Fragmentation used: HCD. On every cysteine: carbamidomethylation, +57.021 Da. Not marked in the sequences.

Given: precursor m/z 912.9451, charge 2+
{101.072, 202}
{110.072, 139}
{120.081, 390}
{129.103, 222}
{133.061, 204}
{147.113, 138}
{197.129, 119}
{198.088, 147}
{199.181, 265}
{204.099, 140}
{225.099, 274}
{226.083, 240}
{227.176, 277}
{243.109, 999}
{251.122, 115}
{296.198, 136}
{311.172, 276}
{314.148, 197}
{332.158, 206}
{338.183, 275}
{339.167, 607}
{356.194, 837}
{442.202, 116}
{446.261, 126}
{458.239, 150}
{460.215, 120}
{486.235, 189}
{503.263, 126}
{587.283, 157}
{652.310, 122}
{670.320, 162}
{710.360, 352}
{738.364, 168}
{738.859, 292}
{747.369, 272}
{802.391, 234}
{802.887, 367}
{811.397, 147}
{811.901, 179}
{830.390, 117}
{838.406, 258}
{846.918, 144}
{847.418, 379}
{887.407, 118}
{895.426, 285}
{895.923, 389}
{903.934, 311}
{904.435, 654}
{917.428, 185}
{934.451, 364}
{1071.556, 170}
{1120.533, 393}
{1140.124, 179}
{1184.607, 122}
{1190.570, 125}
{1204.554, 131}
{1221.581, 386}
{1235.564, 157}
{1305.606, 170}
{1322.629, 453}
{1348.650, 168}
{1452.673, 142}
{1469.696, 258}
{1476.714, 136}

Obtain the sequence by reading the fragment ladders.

Precursor (2+) at m/z 912.9451: neutral mass 1823.876 Da.

Here is the y series, read from the C-terminus and starting from water plus a proton (19.018):
y1 133.061: +114.043 = N
y2 204.099: +71.038 = A
y3 332.158: +128.059 = Q
y4 460.215: +128.057 = Q
y6 710.360: +250.145 = a mass that would fit H + L/I
y7 847.418: +137.058 = H
y8 934.451: +87.033 = S
y9 1120.533: +186.082 = W
y10 1221.581: +101.048 = T
y11 1322.629: +101.048 = T
y12 1469.696: +147.067 = F
Going from the last y ion to the whole peptide (MH+): 355.19 = a gap that this step does not resolve

b series from the N-terminal end, starting value H+ (1.007):
b2 243.109: +242.102 = a mass that would fit N + Q
b3 356.194: +113.085 = L/I
b4 503.263: +147.069 = F

Sequence with mass gaps: (242.102 Da)LFTTWSH(250.145 Da)QQAN. Each L may be isoleucine.

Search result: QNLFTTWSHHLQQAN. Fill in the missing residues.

The gap of 242.102 is QN, calculated 242.102.
The gap of 250.145 is HL, calculated 250.143.
Calculated mass 1823.870 Da; observed 1823.876 Da.

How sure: 99%
Ions assigned: 101.07 = a1, 110.07 = immonium H, 120.08 = immonium F, 133.06 = y1, 204.10 = y2, 225.10 = b2-18, 226.08 = b2-17, 243.11 = b2, 314.15 = y3-18, 332.16 = y3, 338.18 = b3-18, 339.17 = b3-17, 356.19 = b3, 460.22 = y4, 486.24 = b4-17, 503.26 = b4, 587.28 = b5-17, 710.36 = y6, 738.36 = b12-18^2, 738.86 = b12-17^2, 747.37 = b12^2, 802.39 = b13-18^2, 802.89 = b13-17^2, 811.40 = b13^2, 811.90 = b13^2 M+1, 830.39 = y7-17, 838.41 = b14-17^2, 846.92 = b14^2, 847.42 = y7, 903.93 = prec-18^2, 904.44 = prec-17^2, 917.43 = y8-17, 934.45 = y8, 1120.53 = y9, 1204.55 = y10-17, 1221.58 = y10, 1235.56 = b10-17, 1305.61 = y11-17, 1322.63 = y11, 1348.65 = b11-17, 1452.67 = y12-17, 1469.70 = y12, 1476.71 = b12-17